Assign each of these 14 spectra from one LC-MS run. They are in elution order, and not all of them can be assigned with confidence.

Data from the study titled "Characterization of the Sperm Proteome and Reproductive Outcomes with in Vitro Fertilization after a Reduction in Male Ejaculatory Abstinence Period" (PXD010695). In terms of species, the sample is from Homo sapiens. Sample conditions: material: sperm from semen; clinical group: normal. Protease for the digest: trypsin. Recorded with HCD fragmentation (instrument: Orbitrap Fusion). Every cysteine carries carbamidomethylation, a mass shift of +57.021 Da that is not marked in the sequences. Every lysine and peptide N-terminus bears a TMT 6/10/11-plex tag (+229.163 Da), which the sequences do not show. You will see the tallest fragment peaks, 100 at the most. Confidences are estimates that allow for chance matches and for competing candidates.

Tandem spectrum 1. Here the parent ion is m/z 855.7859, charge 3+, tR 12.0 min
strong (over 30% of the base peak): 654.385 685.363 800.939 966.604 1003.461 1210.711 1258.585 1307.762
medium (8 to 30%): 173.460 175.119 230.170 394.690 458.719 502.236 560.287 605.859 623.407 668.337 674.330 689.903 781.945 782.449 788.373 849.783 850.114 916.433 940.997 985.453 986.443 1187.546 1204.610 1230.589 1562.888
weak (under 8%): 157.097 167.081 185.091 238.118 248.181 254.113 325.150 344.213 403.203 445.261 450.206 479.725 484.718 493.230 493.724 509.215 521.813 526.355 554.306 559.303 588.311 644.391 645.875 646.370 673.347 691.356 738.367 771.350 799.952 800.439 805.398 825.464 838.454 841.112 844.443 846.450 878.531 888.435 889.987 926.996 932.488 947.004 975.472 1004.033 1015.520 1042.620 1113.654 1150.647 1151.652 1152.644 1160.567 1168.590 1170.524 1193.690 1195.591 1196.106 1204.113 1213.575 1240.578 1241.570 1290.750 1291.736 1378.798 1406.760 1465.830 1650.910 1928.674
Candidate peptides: {"NTNNN[Deamidated]QSPSAPPAKPPSTQR": "tentative, 50%", "NTNN[Deamidated]NQSPSAPPAKPPSTQR": "doubtful, 25%", "NTN[Deamidated]NNQSPSAPPAKPPSTQR": "doubtful, 25%"}
Protein: A-kinase anchor protein 4 (AKAP4, Q5JQC9); Precursor neutral mass: 2564.336 Da
Matched peaks (first sequence): {"SP-CO internal": 157.097, "SP-H2O internal": 167.081, "y1": 175.119, "SP internal": 185.091, "tag ion": 230.170, "b1": 344.213, "b2": 445.261, "y7++": 521.813, "PAK internal": 526.355, "b3": 559.303, "y5": 588.311, "y9++": 605.859, "PPAK internal": 623.407, "y10-NH3++": 645.875, "y10++": 654.385, "y6-NH3": 668.337, "b4": 673.347, "y6": 685.363, "y11++": 689.903, "b5-NH3": 771.350, "y13++": 781.945, "y13++ iso1": 782.449, "b5": 788.373, "y14++": 825.464, "precursor-H2O+++": 849.783, "precursor-NH3+++": 850.114, "a6": 888.435, "b6": 916.433, "b14-NH3++": 932.488, "b14++": 940.997, "y16++": 947.004, "a7": 975.472, "b7-H2O": 985.453, "b7-NH3": 986.443, "b7": 1003.461, "y17++": 1004.033, "y7": 1042.620, "y8": 1113.654, "b9-NH3": 1170.524, "b9": 1187.546, "y9-NH3": 1193.690, "y9": 1210.711, "a10": 1230.589, "b10-H2O": 1240.578, "b10-NH3": 1241.570, "b10": 1258.585, "y10": 1307.762, "y11": 1378.798, "y12": 1465.830, "y13": 1562.888}

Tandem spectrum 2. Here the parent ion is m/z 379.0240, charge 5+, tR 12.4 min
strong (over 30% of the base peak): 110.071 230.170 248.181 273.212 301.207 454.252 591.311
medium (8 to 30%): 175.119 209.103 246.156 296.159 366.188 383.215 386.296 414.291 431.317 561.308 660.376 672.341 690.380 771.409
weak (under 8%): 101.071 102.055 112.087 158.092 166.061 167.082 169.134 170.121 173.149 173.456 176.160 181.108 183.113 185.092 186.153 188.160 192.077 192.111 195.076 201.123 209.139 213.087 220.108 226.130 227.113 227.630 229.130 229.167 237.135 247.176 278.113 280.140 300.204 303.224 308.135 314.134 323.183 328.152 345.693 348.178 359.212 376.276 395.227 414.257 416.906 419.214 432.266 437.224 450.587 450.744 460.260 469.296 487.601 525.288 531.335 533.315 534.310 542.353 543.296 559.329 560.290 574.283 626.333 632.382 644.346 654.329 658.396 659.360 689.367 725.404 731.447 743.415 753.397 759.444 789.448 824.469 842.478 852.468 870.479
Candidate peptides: {"ARALQTTEVVHAHAR via the M+2 peak": "fairly confident, 90%"}
Modified residues: only the fixed ones; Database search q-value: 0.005; Protein: Tektin-like protein 1 (TEKTL1, Q8IYK2); Precursor neutral mass: 1890.084 Da (M+2 peak)
Matched peaks: {"imm. Q": 101.071, "imm. E": 102.055, "imm. H": 110.071, "imm. R-NH3": 112.087, "y1-NH3": 158.092, "y1": 175.119, "HA-CO internal": 181.108, "y3++": 192.111, "HA internal": 209.103, "VH-CO internal": 209.139, "y4++": 227.630, "y2-NH3": 229.130, "tag ion": 230.170, "VH internal": 237.135, "y2": 246.156, "a1": 273.212, "AHA internal": 280.140, "y5++": 296.159, "b1": 301.207, "y6++": 345.693, "y3-NH3": 366.188, "y3": 383.215, "y7++": 395.227, "y4-NH3": 437.224, "y8-H2O++": 450.744, "y4": 454.252, "y5-NH3": 574.283, "y5": 591.311, "y6": 690.380, "y7": 789.448}

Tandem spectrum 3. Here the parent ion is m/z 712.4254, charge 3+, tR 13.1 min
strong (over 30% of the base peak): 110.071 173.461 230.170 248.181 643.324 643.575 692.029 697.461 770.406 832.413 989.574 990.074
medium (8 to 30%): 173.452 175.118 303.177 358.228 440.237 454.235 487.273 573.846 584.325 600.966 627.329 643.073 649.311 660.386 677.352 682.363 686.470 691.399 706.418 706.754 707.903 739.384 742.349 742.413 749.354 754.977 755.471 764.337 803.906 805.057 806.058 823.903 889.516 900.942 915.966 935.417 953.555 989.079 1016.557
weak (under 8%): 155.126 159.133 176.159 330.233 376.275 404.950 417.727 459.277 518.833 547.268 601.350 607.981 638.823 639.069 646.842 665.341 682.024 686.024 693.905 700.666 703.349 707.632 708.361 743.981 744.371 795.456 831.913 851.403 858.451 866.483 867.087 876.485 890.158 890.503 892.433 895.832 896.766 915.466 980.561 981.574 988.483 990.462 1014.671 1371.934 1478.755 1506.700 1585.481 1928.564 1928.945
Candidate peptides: {"QGPDDKPPSKK with a sodium ion in place of a proton (+21.982 Da) (unlocalised)": "tentative, 40%"}
Precursor neutral mass: 2134.254 Da
Matched peaks: {"tag ion": 230.170, "a1": 330.233, "b1": 358.228, "y1": 376.275, "b4": 627.329, "y6++": 686.470, "precursor-H2O+++": 706.418, "precursor-NH3+++": 706.754, "y7++": 754.977, "b5": 764.337, "y10++": 889.516, "y5": 1014.671, "y6": 1371.934}

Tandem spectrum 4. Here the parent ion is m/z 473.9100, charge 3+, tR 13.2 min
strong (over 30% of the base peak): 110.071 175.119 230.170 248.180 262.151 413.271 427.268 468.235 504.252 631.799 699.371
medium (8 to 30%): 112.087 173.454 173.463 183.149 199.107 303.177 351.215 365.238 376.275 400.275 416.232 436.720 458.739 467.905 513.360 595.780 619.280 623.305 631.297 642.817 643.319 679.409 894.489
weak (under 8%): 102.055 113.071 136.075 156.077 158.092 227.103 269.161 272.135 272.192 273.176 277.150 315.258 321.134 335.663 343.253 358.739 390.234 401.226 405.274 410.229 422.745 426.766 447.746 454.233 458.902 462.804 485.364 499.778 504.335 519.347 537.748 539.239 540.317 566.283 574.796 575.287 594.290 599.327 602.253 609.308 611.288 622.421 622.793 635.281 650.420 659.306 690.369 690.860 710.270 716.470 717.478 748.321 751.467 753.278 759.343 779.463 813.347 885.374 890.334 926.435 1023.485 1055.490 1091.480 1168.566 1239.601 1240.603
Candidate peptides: {"LGIHEDSQNR, carrying a sodium ion in place of a proton (+21.982 Da) at an undetermined site": "fairly confident, 90%"}
Protein: Heat shock protein HSP 90-alpha (HSP90AA1, P07900); Precursor neutral mass: 1418.708 Da
Matched peaks: {"imm. E": 102.055, "imm. H": 110.071, "imm. R-NH3": 112.087, "y1-NH3": 158.092, "y1": 175.119, "tag ion": 230.170, "y2-NH3": 272.135, "a1": 315.258, "y5++": 321.134, "b1": 343.253, "b5++": 390.234, "b2": 400.275, "b6++": 458.739, "precursor-H2O+++": 467.905, "precursor-NH3+++": 468.235, "a3": 485.364, "y4": 504.252, "b3": 513.360, "y9++": 539.239, "b8++": 566.283, "a4": 622.421, "b9++": 623.305, "b4": 650.420, "a5": 751.467, "y6-NH3": 753.278, "b5": 779.463, "y7-NH3": 890.334}

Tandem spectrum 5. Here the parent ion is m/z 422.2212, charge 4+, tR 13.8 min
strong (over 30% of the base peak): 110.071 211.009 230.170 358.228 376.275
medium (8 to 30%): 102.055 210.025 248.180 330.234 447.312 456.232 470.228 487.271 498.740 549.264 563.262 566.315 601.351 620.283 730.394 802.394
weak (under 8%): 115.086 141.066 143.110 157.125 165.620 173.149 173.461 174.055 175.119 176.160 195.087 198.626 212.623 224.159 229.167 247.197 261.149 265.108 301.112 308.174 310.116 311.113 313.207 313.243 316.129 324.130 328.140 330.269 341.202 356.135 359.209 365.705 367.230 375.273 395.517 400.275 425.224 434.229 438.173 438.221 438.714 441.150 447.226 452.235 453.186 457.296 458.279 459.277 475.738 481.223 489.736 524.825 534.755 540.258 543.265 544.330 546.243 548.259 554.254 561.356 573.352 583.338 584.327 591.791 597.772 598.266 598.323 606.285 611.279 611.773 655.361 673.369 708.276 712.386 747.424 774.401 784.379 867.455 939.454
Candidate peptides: {"QEPW[Dioxidation]HGENAK": "fairly confident, 90%"}
Modified residues: dioxidation on W4; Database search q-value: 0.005; Protein: Semenogelin-1 (SEMG1, P04279); Precursor neutral mass: 1684.856 Da
Matched peaks: {"imm. E": 102.055, "imm. H": 110.071, "HG internal": 195.087, "y2++": 224.159, "tag ion": 230.170, "GEN internal": 301.112, "PW[Dioxidation] internal": 316.129, "HGE internal": 324.130, "W[Dioxidation]H-CO internal": 328.140, "a1": 330.234, "W[Dioxidation]H internal": 356.135, "b1": 358.228, "y1": 376.275, "y6-NH3++": 434.229, "HGEN internal": 438.173, "y2": 447.312, "PW[Dioxidation]H internal": 453.186, "a2": 459.277, "b5++": 470.228, "b2": 487.271, "b6-H2O++": 489.736, "b6++": 498.740, "y7-NH3++": 543.265, "y3-NH3": 544.330, "b7-H2O++": 554.254, "y3": 561.356, "b7++": 563.262, "b3-H2O": 566.315, "b3": 584.327, "y8-NH3++": 591.791, "b8-H2O++": 611.279, "b8-NH3++": 611.773, "b8++": 620.283, "y4-NH3": 673.369, "y5-NH3": 730.394, "y5": 747.424, "a4": 774.401, "b4-H2O": 784.379, "b4": 802.394, "y6-NH3": 867.455, "b5": 939.454}

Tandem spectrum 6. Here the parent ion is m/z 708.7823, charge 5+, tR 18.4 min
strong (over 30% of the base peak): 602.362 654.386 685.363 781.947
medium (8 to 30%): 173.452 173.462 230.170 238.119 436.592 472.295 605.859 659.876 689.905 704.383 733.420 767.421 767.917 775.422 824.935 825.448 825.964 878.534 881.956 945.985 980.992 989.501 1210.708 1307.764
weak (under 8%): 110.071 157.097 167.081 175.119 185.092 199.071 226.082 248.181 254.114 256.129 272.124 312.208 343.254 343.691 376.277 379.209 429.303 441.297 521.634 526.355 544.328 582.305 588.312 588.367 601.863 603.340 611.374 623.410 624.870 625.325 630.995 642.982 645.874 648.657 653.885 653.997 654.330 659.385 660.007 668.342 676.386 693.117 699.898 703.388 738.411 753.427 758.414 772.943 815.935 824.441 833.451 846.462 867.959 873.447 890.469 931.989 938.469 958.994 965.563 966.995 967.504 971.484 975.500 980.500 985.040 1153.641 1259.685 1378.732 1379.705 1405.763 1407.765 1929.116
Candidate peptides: {"LEMTAAKN[Deamidated]TNNNQSPSAPPAKPPSTQR via the M+1 peak": "tentative, 50%", "LEMTAAKNTN[Deamidated]NNQSPSAPPAKPPSTQR via the M+1 peak": "doubtful, 35%"}
Protein: A-kinase anchor protein 4 (AKAP4, Q5JQC9); Precursor neutral mass: 3538.875 Da (M+1 peak)
Matched peaks (first sequence): {"SP-CO internal": 157.097, "SP-H2O internal": 167.081, "y1": 175.119, "SP internal": 185.092, "tag ion": 230.170, "PSA-H2O internal": 238.119, "SPS-H2O internal": 254.114, "PSA internal": 256.129, "SPS internal": 272.124, "b1": 343.254, "AK internal": 429.303, "y10+++": 436.592, "b2": 472.295, "y13+++": 521.634, "PAK internal": 526.355, "AKN[Deamidated] internal": 544.328, "y5": 588.312, "b7++": 602.362, "b3": 603.340, "y9++": 605.859, "PPAK internal": 623.410, "y10-NH3++": 645.874, "y10++": 654.386, "b8++": 659.876, "y6-NH3": 668.342, "a4": 676.386, "y6": 685.363, "y11++": 689.905, "b4": 704.383, "y12++": 733.420, "b10-H2O++": 758.414, "b10++": 767.421, "b10++ iso1": 767.917, "y13-H2O++": 772.943, "b5": 775.422, "y13++": 781.947, "b11-NH3++": 815.935, "b11++": 824.441, "b11++ iso1": 824.935, "b6": 846.462, "b14-NH3++": 980.500, "y9": 1210.708, "y10": 1307.764}

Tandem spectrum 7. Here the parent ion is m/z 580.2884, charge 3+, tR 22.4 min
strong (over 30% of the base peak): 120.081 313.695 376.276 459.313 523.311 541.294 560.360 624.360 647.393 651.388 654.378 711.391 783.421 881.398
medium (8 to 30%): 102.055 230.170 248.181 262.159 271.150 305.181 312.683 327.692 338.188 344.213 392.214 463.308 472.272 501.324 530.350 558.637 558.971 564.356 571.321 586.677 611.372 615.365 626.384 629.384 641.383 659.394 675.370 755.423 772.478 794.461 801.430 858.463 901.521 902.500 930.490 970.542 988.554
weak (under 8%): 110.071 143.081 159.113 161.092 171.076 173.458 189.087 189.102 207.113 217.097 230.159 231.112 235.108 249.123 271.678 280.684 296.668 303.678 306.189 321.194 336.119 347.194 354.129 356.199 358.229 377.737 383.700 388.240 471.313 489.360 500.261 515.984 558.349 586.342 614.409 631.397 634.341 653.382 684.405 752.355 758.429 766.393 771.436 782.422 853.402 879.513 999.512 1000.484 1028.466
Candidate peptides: {"NQS[Phospho]LEFSTM[Oxidation]K": "confident, 99%"}
Modified residues: phosphorylation on S3 and oxidation on M9; Protein: A-kinase anchor protein 4 (AKAP4, Q5JQC9); Precursor neutral mass: 1737.843 Da
Matched peaks: {"imm. E": 102.055, "imm. F": 120.081, "ST-CO internal": 161.092, "ST-H2O internal": 171.076, "ST internal": 189.087, "FS-CO internal": 207.113, "FS-H2O internal": 217.097, "y2-CH4SO++": 230.159, "tag ion": 230.170, "FS internal": 235.108, "y2++": 262.159, "y3-CH4SO++": 280.684, "y3-H2O++": 303.678, "y3++": 312.683, "b1": 344.213, "y4-H2O++": 347.194, "y4++": 356.199, "y1": 376.276, "y2-CH4SO": 459.313, "b2": 472.272, "y2": 523.311, "b3-H3PO4": 541.294, "y3-CH4SO": 560.360, "y3": 624.360, "y4-CH4SO": 647.393, "b4-H3PO4": 654.378, "y4": 711.391, "b4": 752.355, "b5-H3PO4": 783.421, "y5-CH4SO": 794.461, "a5": 853.402, "y5": 858.463, "b5": 881.398, "b6-H3PO4": 930.490, "b6": 1028.466}

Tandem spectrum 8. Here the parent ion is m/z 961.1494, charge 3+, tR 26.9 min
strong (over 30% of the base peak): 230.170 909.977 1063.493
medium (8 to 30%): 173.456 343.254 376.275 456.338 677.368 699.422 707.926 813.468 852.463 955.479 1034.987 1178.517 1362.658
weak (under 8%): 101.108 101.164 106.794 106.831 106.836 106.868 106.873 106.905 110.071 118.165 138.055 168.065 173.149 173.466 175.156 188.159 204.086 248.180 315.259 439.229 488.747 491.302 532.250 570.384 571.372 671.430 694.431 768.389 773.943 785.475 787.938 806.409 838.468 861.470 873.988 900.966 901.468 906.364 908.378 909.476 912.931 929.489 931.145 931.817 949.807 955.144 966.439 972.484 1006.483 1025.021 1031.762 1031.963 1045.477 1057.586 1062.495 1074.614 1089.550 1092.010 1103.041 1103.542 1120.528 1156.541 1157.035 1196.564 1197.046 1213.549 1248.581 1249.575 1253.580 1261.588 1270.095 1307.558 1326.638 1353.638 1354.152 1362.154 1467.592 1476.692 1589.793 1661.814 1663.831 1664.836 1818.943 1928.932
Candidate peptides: {"LLNENPFKCEDPCEGEN[Deamidated]K": "confident, 99%"}
Modified residues: deamidation on N17; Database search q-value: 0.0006; Protein: A-kinase anchor protein 4 (AKAP4, Q5JQC9); Precursor neutral mass: 2880.426 Da
Matched peaks: {"tag ion": 230.170, "a1": 315.259, "b1": 343.254, "y1": 376.275, "b2": 456.338, "y2": 491.302, "y7++": 532.250, "b3": 570.384, "a4": 671.430, "y4": 677.368, "b4": 699.422, "b8++": 707.926, "a5": 785.475, "b9++": 787.938, "y5": 806.409, "b5": 813.468, "b10++": 852.463, "b11-H2O++": 900.966, "b11-NH3++": 901.468, "b11++": 909.977, "y11++": 912.931, "precursor-H2O+++": 955.144, "precursor-NH3+++": 955.479, "y6": 966.439, "PFKCED internal": 1006.483, "y13++": 1034.987, "y7-H2O": 1045.477, "b7": 1057.586, "y7": 1063.493, "y14++": 1092.010, "b14++": 1103.041, "b14++ iso1": 1103.542, "y15++": 1156.541, "y15++ iso1": 1157.035, "y8": 1178.517, "y16++": 1213.549, "b17++": 1253.580, "y17-NH3++": 1261.588, "y17++": 1270.095, "y9": 1307.558, "y10": 1467.592, "b11": 1818.943}

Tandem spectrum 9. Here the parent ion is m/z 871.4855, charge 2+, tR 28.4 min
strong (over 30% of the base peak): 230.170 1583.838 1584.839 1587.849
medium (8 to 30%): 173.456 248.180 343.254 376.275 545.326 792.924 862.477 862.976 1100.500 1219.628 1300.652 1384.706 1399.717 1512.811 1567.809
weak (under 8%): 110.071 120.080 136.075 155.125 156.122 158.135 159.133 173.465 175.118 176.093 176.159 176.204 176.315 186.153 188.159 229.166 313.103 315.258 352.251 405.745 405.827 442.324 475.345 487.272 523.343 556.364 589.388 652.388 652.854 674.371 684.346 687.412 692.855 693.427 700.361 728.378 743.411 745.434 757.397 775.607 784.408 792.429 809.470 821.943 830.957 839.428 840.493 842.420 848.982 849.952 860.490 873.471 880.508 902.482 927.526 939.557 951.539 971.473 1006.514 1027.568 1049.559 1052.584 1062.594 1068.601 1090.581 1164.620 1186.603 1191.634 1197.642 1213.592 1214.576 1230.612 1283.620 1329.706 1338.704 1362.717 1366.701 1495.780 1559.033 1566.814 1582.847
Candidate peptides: {"LVNHFVEEFK, carrying a sodium ion in place of a proton (+21.982 Da) at an undetermined site": "fairly confident, 90%"}
Protein: Heat shock 70 kDa protein 1A (HSPA1A, P0DMV8); Precursor neutral mass: 1740.956 Da
Matched peaks: {"imm. H": 110.071, "imm. F": 120.080, "tag ion": 230.170, "a1": 315.258, "b1": 343.254, "y1": 376.275, "b2": 442.324, "y2": 523.343, "b3": 556.364, "y3": 652.388, "b4": 693.427, "y9++": 700.361, "b5": 840.493, "precursor-H2O++": 862.477, "precursor-NH3++": 862.976, "y5": 902.482, "b6": 939.557, "y6": 1049.559, "a7": 1062.594, "b7": 1090.581, "y7": 1186.603, "a8": 1191.634, "b8": 1219.628, "y8-NH3": 1283.620, "y8": 1300.652, "a9": 1338.704, "b9": 1366.701, "y9": 1399.717}

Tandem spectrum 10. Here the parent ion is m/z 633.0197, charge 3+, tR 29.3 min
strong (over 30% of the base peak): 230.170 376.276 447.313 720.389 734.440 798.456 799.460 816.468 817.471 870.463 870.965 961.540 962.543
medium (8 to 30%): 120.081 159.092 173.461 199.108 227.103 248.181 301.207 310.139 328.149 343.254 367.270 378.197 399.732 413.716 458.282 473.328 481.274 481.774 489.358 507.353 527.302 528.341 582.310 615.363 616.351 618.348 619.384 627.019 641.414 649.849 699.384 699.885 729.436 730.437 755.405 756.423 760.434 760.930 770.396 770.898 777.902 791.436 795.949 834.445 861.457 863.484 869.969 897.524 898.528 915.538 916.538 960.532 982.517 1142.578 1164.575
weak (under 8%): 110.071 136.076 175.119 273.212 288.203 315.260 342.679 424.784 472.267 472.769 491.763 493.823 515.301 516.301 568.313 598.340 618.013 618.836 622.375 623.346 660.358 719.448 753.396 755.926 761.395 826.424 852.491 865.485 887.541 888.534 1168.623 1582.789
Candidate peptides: {"IDGTISVPETWAK with a sodium ion in place of a proton (+21.982 Da) (unlocalised)": "fairly confident, 90%"}
Protein: Tektin-5 (TEKT5, Q96M29); Precursor neutral mass: 1896.037 Da
Matched peaks: {"imm. W": 159.092, "tag ion": 230.170, "a1": 315.260, "b1": 343.254, "y1": 376.276, "y2": 447.313, "b2": 458.282, "y6++": 491.763, "b3": 515.301, "b4-H2O": 598.340, "b4": 616.351, "precursor-H2O+++": 627.019, "y11++": 720.389, "b5": 729.436, "y4": 734.440, "y12++": 777.902, "b6-H2O": 798.456, "b6": 816.468, "a7": 887.541, "b7-H2O": 897.524, "b7": 915.538, "y6": 982.517, "y8": 1168.623}

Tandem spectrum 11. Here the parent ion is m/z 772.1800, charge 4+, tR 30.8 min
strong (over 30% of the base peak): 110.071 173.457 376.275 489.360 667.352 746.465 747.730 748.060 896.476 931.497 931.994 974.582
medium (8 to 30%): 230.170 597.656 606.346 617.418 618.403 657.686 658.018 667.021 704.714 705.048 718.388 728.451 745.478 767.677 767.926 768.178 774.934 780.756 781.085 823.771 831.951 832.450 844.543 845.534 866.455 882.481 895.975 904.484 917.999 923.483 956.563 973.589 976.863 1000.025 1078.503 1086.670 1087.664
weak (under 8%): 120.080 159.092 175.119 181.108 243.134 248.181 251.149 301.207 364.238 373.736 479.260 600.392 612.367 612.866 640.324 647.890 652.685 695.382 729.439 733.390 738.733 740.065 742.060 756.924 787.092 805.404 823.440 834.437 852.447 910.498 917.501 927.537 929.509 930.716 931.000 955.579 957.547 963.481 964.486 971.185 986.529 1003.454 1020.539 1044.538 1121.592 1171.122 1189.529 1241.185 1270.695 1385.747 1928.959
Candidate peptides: {"ASFAPMEDKLN[Deamidated]QAHLEVQQLK": "leaning, 65%", "ASFAPMEDKLNQAHLEVQQ[Deamidated]LK": "doubtful, 15%", "ASFAPMEDKLNQ[Deamidated]AHLEVQQLK": "doubtful, 10%"}
Protein: Outer dense fiber protein 2 (ODF2, Q5BJF6); Precursor neutral mass: 3084.691 Da
Matched peaks (first sequence): {"imm. H": 110.071, "imm. F": 120.080, "tag ion": 230.170, "LE internal": 243.134, "HL internal": 251.149, "b1": 301.207, "y1": 376.275, "HLEV internal": 479.260, "y2": 489.360, "y3-NH3": 600.392, "b4": 606.346, "y8++": 612.367, "y8++ iso1": 612.866, "y3": 617.418, "y9++": 647.890, "b14+++": 667.352, "b15+++": 705.048, "b9++": 718.388, "y4-NH3": 728.451, "y4": 745.478, "b16+++": 748.060, "precursor-H2O++++": 767.677, "precursor-NH3++++": 767.926, "precursor-NH3++++ iso1": 768.178, "b10++": 774.934, "b17+++": 781.085, "b11-H2O++": 823.440, "b18+++": 823.771, "b11++": 832.450, "b6": 834.437, "y5": 844.543, "b19+++": 866.455, "b12++": 896.476, "b13-NH3++": 923.483, "b13++": 931.994, "y6-H2O": 955.579, "y6-NH3": 956.563, "b7": 963.481, "y6": 973.589, "b8": 1078.503, "y7": 1086.670, "b16++": 1121.592, "b17++": 1171.122}

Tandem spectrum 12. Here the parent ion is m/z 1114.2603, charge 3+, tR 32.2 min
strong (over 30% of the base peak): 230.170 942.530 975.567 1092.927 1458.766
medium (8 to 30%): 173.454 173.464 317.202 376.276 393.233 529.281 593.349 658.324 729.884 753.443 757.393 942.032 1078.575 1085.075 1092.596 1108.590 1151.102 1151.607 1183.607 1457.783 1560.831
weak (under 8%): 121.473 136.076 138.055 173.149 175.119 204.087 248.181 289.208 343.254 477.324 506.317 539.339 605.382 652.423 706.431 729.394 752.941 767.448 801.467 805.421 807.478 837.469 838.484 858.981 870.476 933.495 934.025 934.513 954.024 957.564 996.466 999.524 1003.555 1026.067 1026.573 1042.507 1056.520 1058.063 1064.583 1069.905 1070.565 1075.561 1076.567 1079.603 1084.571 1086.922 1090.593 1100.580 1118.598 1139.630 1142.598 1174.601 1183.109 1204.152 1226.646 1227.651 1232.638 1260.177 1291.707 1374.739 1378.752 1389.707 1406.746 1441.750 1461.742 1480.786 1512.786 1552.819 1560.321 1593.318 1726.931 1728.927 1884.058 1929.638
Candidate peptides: {"SPDEVLENIYGLM[Oxidation]EGKDPATTGATK via the M+1 peak": "confident, 99%"}
Modified residues: oxidation on M13; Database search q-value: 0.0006; Protein: Tubulin polymerization-promoting protein family member 2 (TPPP2, P59282); Precursor neutral mass: 3339.759 Da (M+1 peak)
Matched peaks: {"imm. Y": 136.076, "tag ion": 230.170, "a1": 289.208, "b1": 317.202, "y1": 376.276, "y2": 477.324, "b3": 529.281, "y4": 605.382, "b4": 658.324, "y5": 706.431, "a5": 729.394, "y11++": 752.941, "y11++ iso1": 753.443, "b5": 757.393, "y6": 807.478, "b6": 870.476, "y8-H2O": 957.564, "y8": 975.567, "b7": 999.524, "y9": 1090.593, "precursor-CH4SO+++": 1092.596, "precursor-CH4SO+++ iso1": 1092.927, "b17-NH3++": 1174.601, "b17++": 1183.109, "b17++ iso1": 1183.607, "b9": 1226.646, "b9 iso1": 1227.651, "b10": 1389.707}

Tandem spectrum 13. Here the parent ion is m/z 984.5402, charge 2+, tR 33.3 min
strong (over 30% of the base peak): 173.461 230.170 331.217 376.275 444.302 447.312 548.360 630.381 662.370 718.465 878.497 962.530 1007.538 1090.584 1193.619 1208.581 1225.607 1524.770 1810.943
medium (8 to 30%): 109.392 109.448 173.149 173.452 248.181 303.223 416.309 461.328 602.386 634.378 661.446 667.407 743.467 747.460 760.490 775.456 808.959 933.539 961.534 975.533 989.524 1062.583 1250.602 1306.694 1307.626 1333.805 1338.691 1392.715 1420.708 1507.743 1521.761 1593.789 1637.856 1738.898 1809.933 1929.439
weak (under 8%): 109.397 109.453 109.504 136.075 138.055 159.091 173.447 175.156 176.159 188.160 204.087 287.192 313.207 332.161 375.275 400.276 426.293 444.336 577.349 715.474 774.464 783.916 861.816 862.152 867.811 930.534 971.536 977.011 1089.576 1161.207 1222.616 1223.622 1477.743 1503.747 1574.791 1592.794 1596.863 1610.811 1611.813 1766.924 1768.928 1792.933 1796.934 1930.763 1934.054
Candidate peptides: {"TLWIW[Dioxidation]ECGITAK": "fairly confident, 85%"}
Modified residues: dioxidation on W5; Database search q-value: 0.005; Protein: Ribonuclease inhibitor (RNH1, P13489); Precursor neutral mass: 1967.066 Da
Matched peaks: {"imm. W": 159.091, "tag ion": 230.170, "a1": 303.223, "b1": 331.217, "IW[Dioxidation] internal": 332.161, "y1": 376.275, "a2": 416.309, "b2-H2O": 426.293, "b2": 444.302, "y2": 447.312, "y3": 548.360, "a3": 602.386, "b3": 630.381, "y4": 661.446, "a4": 715.474, "y5": 718.465, "b4": 743.467, "y6": 878.497, "a5": 933.539, "b5": 961.534, "b5 iso1": 962.530, "precursor-H2O++": 975.533, "y7-H2O": 989.524, "y7": 1007.538, "a6": 1062.583, "b6": 1090.584, "y8-NH3": 1208.581, "a7": 1222.616, "y8": 1225.607, "b7": 1250.602, "b8": 1307.626, "y9": 1338.691, "a9": 1392.715, "b9": 1420.708, "b10-H2O": 1503.747, "y10-NH3": 1507.743, "b10": 1521.761, "y10": 1524.770, "b11-H2O": 1574.791, "b11": 1592.794, "b11 iso1": 1593.789, "y11": 1637.856}

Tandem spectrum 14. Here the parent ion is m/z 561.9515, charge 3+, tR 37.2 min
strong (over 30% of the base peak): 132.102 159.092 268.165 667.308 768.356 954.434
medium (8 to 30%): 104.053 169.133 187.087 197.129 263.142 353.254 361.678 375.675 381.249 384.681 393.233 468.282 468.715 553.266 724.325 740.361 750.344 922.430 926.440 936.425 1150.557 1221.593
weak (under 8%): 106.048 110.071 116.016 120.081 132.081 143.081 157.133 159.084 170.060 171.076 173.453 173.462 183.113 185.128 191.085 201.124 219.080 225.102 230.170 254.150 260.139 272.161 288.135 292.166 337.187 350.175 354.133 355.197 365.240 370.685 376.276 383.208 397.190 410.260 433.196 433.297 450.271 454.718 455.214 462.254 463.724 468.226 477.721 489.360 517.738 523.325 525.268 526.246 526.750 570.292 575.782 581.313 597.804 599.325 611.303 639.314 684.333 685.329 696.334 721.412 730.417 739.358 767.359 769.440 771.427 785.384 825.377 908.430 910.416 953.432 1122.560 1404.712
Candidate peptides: {"YCNTWPVAISML": "confident, 99%"}
Modified residues: only the fixed ones; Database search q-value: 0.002; Protein: Sorbitol dehydrogenase (SORD, Q00796); Precursor neutral mass: 1682.833 Da
Matched peaks: {"imm. M": 104.053, "y1": 132.102, "AI-CO internal": 157.133, "imm. W": 159.092, "PV-CO internal": 169.133, "IS-H2O internal": 183.113, "AI internal": 185.128, "SM-CO internal": 191.085, "PV internal": 197.129, "IS internal": 201.124, "SM internal": 219.080, "tag ion": 230.170, "AIS-H2O internal": 254.150, "TW-CO internal": 260.139, "y2": 263.142, "PVA internal": 268.165, "AIS internal": 272.161, "TW internal": 288.135, "y3": 350.175, "a1": 365.240, "PVAI internal": 381.249, "WPV internal": 383.208, "b1": 393.233, "PVAIS internal": 468.282, "a2": 525.268, "b2": 553.266, "PVAISM internal": 599.325, "a3": 639.314, "b3": 667.308, "y7": 730.417, "a4": 740.361, "b4-H2O": 750.344, "b4": 768.356, "a5": 926.440, "b5-H2O": 936.425, "b5": 954.434, "a7": 1122.560, "b7": 1150.557, "b8": 1221.593}